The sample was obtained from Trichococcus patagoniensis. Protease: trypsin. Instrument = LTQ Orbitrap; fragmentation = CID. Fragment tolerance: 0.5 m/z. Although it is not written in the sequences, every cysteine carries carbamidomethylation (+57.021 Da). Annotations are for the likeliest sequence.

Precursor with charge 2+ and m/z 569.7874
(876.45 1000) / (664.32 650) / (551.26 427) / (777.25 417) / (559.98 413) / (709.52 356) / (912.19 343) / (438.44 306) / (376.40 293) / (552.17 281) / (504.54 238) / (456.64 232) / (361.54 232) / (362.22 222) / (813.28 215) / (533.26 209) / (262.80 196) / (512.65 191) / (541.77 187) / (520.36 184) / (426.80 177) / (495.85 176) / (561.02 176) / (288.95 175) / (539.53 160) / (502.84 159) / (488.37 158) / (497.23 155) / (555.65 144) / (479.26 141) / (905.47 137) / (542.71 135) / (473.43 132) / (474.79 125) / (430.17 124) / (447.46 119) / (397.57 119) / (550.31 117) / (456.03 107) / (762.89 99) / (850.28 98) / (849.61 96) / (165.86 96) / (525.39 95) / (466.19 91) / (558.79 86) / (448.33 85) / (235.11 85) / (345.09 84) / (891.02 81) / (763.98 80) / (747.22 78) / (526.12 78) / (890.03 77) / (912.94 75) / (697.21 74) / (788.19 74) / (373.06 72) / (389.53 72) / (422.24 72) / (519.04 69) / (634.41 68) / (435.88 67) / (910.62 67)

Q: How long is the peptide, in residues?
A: Number of residues: 10.

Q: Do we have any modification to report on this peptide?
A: No, nothing to report.

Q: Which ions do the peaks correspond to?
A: 876.45: y8, 664.32: y6, 777.25: y7, 376.40: y4, 362.22: b3, 520.36: y9²⁺, 850.28: b7, 235.11: a2, 389.53: y7²⁺

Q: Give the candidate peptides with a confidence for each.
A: VYVICQSGGR
Reliability: 99%
Next best: n/a

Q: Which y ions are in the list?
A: y4, y6, y7, y8 and y9.